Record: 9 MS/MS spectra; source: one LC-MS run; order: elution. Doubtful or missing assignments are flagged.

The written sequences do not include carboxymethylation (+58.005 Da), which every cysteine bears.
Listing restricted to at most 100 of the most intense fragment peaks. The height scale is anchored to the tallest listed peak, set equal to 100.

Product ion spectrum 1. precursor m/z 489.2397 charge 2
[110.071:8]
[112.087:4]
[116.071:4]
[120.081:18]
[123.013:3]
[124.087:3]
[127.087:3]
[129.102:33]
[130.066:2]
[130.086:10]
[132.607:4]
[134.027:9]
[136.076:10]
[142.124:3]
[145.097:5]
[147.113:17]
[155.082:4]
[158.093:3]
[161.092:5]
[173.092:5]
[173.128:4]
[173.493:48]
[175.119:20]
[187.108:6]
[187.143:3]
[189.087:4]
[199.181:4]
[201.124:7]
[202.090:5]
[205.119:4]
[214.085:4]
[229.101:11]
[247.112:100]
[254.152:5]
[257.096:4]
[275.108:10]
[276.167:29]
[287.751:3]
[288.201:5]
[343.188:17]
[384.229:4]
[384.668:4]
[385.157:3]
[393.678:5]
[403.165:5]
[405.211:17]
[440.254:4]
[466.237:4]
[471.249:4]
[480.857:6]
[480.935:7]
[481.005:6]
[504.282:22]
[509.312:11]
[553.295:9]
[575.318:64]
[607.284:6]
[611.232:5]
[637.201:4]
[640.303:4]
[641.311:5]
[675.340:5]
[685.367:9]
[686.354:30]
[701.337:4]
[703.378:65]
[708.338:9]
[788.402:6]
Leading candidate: CIQAVETR [very strong]
Monoisotopic mass: 976.4648 Da
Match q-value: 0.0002
Peak labels: 112.087 (imm. R-NH3), 134.027 (a1), 158.093 (y1-NH3), 175.119 (y1), 247.112 (a2), 257.096 (b2-H2O), 275.108 (b2), 276.167 (y2), 343.188 (y6-H2O 2+), 385.157 (b3-H2O), 403.165 (b3), 405.211 (y3), 504.282 (y4), 575.318 (y5), 685.367 (y6-H2O), 686.354 (y6-NH3), 703.378 (y6)

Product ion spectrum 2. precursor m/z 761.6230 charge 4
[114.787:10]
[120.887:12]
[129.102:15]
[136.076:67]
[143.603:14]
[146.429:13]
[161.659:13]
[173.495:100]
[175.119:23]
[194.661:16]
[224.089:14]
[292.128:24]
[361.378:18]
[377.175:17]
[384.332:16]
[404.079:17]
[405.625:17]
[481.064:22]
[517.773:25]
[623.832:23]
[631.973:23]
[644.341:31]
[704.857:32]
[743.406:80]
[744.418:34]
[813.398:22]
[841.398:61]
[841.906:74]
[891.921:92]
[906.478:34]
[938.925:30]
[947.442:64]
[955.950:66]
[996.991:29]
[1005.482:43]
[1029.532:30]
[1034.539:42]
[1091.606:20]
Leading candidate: KQATTNVYQVQTGSEYTDTSNHSSLKR [strong]
Monoisotopic mass: 3042.4643 Da
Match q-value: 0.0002
Peak labels: 136.076 (imm. Y), 175.119 (y1), 292.128 (int. YQ), 517.773 (b9 2+), 644.341 (b6), 704.857 (y12 2+), 743.406 (b7), 841.398 (y15 2+), 841.906 (y15 2+ isotope), 891.921 (y16 2+), 906.478 (b8), 947.442 (y17-NH3 2+), 955.950 (y17 2+), 996.991 (y18-NH3 2+), 1005.482 (y18 2+), 1029.532 (y9), 1034.539 (b9)

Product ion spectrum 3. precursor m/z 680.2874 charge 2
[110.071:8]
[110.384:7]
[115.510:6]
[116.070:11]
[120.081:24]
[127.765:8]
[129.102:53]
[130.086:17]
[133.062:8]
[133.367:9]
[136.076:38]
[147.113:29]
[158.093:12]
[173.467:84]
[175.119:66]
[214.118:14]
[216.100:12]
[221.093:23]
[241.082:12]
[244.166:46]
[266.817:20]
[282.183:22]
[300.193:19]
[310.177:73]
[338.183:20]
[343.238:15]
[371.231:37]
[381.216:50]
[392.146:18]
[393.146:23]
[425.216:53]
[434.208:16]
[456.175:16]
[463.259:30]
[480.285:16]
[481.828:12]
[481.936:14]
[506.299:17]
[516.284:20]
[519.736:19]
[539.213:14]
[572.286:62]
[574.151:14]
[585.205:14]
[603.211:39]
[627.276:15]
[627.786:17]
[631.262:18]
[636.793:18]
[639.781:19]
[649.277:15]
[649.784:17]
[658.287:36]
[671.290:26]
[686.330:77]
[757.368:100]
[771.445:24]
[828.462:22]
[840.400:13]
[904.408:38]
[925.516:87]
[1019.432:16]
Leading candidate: [-17.0265]-QETNM[+15.9949]ANFSYR [very strong]
Monoisotopic mass: 1358.5561 Da
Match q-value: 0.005
Peak labels: 120.081 (imm. F), 136.076 (imm. Y), 158.093 (y1-NH3), 175.119 (y1), 241.082 (b2), 338.183 (y2), 425.216 (y3), 456.175 (b4), 539.213 (b5-CH4SO), 572.286 (y4), 585.205 (b5-H2O), 603.211 (b5), 686.330 (y5), 757.368 (y6), 840.400 (y7-CH4SO), 904.408 (y7)

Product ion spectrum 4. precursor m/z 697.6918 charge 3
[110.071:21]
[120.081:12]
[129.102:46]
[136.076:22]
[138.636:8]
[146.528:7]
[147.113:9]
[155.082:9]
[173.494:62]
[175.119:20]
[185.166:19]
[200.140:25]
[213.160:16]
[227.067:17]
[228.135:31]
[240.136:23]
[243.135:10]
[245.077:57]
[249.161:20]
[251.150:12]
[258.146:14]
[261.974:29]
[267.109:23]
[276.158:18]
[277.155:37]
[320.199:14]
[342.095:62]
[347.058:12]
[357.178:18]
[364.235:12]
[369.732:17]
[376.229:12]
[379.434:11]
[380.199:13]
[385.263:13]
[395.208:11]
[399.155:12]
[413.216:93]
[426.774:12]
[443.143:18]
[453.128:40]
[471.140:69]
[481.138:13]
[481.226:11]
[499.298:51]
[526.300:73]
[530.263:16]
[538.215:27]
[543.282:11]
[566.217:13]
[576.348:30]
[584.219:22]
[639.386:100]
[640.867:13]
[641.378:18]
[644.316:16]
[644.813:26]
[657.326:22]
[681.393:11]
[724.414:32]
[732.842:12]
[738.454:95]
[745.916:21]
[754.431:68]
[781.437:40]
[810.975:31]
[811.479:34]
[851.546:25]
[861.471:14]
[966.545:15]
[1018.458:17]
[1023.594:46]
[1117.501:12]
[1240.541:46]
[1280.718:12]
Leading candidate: [-17.0265]-QDDELNLEKGDIVIIHEK [very strong]
Monoisotopic mass: 2090.0532 Da
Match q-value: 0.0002
Peak labels: 110.071 (imm. H), 129.102 (y1-H2O), 147.113 (y1), 185.166 (int. IV-CO), 200.140 (int. LN-CO), 213.160 (int. IV), 227.067 (b2), 228.135 (int. LN), 243.135 (int. EL), 245.077 (int. DE), 251.150 (int. IH), 258.146 (y2-H2O), 267.109 (int. HE), 276.158 (y2), 320.199 (y5 2+), 342.095 (b3), 357.178 (int. ELN), 364.235 (int. IIH), 369.732 (y6 2+), 395.208 (y3-H2O), 413.216 (y3), 443.143 (a4), 453.128 (b4-H2O), 471.140 (b4), 526.300 (y4), 566.217 (b5-H2O), 576.348 (y10 2+), 584.219 (b5), 639.386 (y5), 640.867 (y11 2+), 738.454 (y6), 745.916 (y13-NH3 2+), 754.431 (y13 2+), 810.975 (y14 2+), 811.479 (y14 2+ isotope), 851.546 (y7), 966.545 (y8), 1023.594 (y9), 1240.541 (b11), 1280.718 (y11)

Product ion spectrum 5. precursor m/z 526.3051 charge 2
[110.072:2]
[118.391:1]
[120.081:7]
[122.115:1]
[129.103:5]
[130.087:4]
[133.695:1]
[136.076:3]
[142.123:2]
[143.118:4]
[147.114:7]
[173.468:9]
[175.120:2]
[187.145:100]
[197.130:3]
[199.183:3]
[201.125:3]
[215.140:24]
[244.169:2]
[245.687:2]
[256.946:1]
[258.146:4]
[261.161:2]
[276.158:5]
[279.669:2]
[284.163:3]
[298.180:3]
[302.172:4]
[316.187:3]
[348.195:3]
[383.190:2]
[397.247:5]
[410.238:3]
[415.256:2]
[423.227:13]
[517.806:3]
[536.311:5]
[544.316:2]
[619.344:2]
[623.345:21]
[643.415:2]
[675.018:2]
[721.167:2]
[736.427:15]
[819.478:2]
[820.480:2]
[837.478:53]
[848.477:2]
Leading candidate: TLTLSLFEK [very strong]
Monoisotopic mass: 1050.5961 Da
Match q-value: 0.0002
Peak labels: 120.081 (imm. F), 129.103 (y1-H2O), 130.087 (y1-NH3), 147.114 (y1), 187.145 (a2), 197.130 (b2-H2O), 201.125 (int. LS), 215.140 (b2), 258.146 (y2-H2O), 261.161 (int. LF), 276.158 (y2), 284.163 (int. TLS-H2O), 298.180 (b3-H2O), 302.172 (int. TLS), 316.187 (b3), 348.195 (int. SLF), 410.238 (y7-H2O 2+), 415.256 (int. LTLS), 423.227 (y3), 536.311 (y4), 623.345 (y5), 736.427 (y6), 837.478 (y7)

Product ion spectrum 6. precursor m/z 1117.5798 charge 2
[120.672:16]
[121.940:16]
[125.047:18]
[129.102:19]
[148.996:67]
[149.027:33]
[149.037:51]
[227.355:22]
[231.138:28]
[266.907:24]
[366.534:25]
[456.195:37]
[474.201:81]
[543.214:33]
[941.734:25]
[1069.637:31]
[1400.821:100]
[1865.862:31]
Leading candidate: [-17.0265]-QQSFCAKPPPSPLSPVPSVVK [weak]
Peak labels: 129.102 (y1-H2O), 456.195 (b4-H2O), 474.201 (b4), 1400.821 (y14)

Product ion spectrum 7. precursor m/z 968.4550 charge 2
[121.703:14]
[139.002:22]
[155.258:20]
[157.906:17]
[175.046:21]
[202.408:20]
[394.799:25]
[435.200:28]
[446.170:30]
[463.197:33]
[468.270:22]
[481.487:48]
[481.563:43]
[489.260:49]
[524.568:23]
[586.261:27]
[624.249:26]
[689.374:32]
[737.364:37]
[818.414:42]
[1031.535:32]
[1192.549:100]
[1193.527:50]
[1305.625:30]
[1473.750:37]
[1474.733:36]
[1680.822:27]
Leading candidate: FSNNPALCNVESIQWR [strong]
Monoisotopic mass: 1934.8945 Da
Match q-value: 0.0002
Peak labels: 435.200 (a4), 446.170 (b4-NH3), 463.197 (b4), 489.260 (y3), 689.374 (y5), 737.364 (y12 2+), 818.414 (y6), 1031.535 (y8), 1192.549 (y9), 1305.625 (y10)

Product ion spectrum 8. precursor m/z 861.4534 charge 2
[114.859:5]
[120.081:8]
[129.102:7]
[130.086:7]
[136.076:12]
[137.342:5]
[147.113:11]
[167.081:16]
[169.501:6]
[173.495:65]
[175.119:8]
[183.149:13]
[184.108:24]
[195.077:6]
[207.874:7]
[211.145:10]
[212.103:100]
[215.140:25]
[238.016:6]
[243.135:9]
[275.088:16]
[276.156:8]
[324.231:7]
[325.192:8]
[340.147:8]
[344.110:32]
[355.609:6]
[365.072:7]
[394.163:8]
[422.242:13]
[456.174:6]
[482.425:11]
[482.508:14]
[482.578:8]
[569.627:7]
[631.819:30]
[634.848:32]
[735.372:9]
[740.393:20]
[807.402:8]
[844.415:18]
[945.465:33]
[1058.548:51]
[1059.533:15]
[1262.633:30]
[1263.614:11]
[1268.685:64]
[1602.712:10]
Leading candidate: ELPNPLLTYELYEK [very strong]
Monoisotopic mass: 1720.8924 Da
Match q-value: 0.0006
Peak labels: 129.102 (y1-H2O), 130.086 (y1-NH3), 136.076 (imm. Y), 147.113 (y1), 215.140 (a2), 243.135 (b2), 276.156 (y2), 324.231 (int. PLL), 394.163 (int. TYE), 422.242 (int. LPNP), 634.848 (y10 2+), 740.393 (y12 2+), 844.415 (y6), 945.465 (y7), 1058.548 (y8), 1268.685 (y10)

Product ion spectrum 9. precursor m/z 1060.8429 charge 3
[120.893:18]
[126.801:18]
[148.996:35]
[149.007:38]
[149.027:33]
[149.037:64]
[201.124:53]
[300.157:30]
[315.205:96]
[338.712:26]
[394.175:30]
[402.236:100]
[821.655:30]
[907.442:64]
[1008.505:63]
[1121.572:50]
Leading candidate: SLVQDAPLSDCTETIEGLELTEQTFSPAK [weak]
Peak labels: 201.124 (b2), 300.157 (int. IEG), 315.205 (y3), 402.236 (y4), 907.442 (y8), 1008.505 (y9), 1121.572 (y10)

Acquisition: Source organism: Homo sapiens. Recorded for this sample: material: immortalized podocytes, streptavidin pulldown; treatment: BioID bait Rac1; genotype: nucleotide-free mutant. Protein cleavage by trypsin. The experiment used Orbitrap Fusion as its mass spectrometer.